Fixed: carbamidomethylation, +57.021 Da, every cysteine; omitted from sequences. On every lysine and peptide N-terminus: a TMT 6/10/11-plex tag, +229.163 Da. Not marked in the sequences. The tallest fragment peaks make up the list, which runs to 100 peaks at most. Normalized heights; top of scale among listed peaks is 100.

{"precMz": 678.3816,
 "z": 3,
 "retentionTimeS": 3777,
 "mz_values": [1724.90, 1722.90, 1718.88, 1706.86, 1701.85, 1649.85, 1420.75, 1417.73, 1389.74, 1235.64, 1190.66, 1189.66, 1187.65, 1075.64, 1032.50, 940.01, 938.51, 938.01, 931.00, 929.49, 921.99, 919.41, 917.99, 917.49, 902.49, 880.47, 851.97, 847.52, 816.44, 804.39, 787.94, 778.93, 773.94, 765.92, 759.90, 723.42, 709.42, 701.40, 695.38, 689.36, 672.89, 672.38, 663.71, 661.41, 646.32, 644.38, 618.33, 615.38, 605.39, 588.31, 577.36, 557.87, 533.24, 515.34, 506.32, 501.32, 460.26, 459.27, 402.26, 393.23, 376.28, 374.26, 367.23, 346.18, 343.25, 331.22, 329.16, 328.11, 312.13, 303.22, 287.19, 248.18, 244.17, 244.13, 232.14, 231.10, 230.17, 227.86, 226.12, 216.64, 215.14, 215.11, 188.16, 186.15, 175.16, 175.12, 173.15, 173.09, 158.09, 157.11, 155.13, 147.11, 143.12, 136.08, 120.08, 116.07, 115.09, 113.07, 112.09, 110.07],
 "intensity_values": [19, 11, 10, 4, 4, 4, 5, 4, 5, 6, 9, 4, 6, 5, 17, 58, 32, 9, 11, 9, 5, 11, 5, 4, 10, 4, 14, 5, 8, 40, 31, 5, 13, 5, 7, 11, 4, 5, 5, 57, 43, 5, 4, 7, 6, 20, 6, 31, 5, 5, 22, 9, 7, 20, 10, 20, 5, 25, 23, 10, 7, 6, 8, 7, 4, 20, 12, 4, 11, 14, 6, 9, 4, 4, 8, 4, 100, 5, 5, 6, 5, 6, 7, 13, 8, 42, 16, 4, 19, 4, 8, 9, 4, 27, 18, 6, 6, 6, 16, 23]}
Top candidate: TAIEKLDDTELNGR
Confidence in the match: near certain
Mass error: +1.2 ppm | Explained intensity: 54% | Protein match: Serine-arginine protein 55 (B52, P26686) | Protein positions: 171-184 | Protein's organism: Drosophila melanogaster | Order not fixed by the main ion series: none
Matched peaks: 230.17 is tag ion, 689.36 is y6, 672.89 is b8^2, 175.12 is y1, 804.39 is y7, 787.94 is b10^2, 615.38 is b7^2, 459.27 is y4, 402.26 is b2, 501.32 is b5^2, 331.22 is b1, 515.34 is b3, 644.38 is b4, 158.09 is y1-NH3, 1032.50 is y9, 112.09 is imm(R-NH3), 851.97 is y13^2, 303.22 is a1, 329.16 is y3-NH3, 919.41 is y8, 723.42 is b9^2, 557.87 is b6^2, 816.44 is y12^2, 232.14 is y2, 759.90 is y11^2, 346.18 is y3, 215.11 is y2-NH3, 374.26 is a2, 701.40 is int KLDD, 695.38 is y10^2, 672.38 is precursor-H2O^3, 778.93 is b10-H2O^2, 1389.74 is y10, 588.31 is y5, 157.11 is y1-H2O, 231.10 is int TE

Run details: The sample was sourced from Drosophila melanogaster. Sample conditions: extract: iPOND streptavidin pull-down of EdU-labelled nascent chromatin; multiplexed conditions: EdU pulse and thymidine chase replicates. enzyme=trypsin. For these spectra the fragmentation method was HCD.